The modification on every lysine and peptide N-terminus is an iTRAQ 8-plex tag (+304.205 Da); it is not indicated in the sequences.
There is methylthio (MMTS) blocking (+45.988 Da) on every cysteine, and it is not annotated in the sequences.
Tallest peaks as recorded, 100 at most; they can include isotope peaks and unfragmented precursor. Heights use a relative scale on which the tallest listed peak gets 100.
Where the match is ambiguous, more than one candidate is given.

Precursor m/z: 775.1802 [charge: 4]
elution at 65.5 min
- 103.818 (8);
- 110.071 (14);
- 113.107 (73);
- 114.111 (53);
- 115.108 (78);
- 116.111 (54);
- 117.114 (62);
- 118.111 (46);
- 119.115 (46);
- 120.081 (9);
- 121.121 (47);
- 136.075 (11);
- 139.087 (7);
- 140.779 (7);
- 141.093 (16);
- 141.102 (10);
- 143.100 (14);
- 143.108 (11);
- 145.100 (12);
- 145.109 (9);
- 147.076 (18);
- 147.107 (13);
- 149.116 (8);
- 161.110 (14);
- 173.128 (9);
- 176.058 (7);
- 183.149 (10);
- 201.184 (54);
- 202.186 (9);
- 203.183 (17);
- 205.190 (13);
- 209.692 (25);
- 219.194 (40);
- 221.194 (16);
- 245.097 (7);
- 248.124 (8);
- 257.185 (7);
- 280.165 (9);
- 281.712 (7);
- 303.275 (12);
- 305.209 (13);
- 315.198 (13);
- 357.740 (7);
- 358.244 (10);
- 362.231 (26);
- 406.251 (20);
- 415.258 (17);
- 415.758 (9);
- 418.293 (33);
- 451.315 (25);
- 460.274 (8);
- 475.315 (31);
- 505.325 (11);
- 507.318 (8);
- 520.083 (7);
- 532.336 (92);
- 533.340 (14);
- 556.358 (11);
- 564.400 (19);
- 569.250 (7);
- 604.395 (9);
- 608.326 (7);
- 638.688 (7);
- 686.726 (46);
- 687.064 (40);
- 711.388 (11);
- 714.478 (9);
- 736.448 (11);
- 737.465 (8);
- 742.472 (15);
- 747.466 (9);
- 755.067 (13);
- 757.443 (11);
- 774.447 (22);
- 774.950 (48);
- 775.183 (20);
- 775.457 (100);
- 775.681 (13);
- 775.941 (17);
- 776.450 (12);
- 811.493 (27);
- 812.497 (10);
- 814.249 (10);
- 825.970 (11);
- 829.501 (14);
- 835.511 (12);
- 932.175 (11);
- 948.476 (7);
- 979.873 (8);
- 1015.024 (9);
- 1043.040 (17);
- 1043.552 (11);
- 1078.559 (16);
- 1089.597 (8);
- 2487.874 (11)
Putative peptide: GLGPISLAGDFDHDKMVGDLK
Confidence in the match: very high
Elemental formula: C117[13C]21H225N34[15N]3O40S
Calculated mass: 3096.7046 Da
Precursor mass error: -4.2 ppm
Share of listed intensity explained: 47%
Bond coverage: 14 of 20
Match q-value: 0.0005
Precursor neutral mass: 3096.692 Da
Stretches of unproven order: P4-I5, G9-D12, D14-K15, G18-D19
Explained peaks:
- 532.336: b3
- 115.108: reporter
- 113.107: reporter
- 117.114: reporter
- 116.111: reporter
- 114.111: reporter
- 121.121: reporter
- 118.111: reporter
- 119.115: reporter
- 475.315: b2
- 811.493: b6-18
- 362.231: b1
- 451.315: y1
- 775.183: prec^4
- 564.400: y2
- 1043.040: y13^2
- 1078.559: y14^2
- 742.472: b5
- 110.071: immonium H
- 533.340: b3+i
- 829.501: b6
- 305.209: intact tag
- 755.067: b16^3
- 835.511: y5
- 825.970: y9^2
- 711.388: b15^3
- 757.443: y8^2
- 736.448: y4
- 812.497: b6-18+i
- 714.478: a5

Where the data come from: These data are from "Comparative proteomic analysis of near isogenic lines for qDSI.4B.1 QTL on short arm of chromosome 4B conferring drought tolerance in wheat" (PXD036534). The sample originates from Triticum aestivum. Conditions of this sample: strain: near-isogenic line pair qDSI.4B.1-8; material: flag leaf; time: 7 days after anthesis; fraction: 8. The peptides come from proteins digested with trypsin. Which instrument? Q Exactive HF.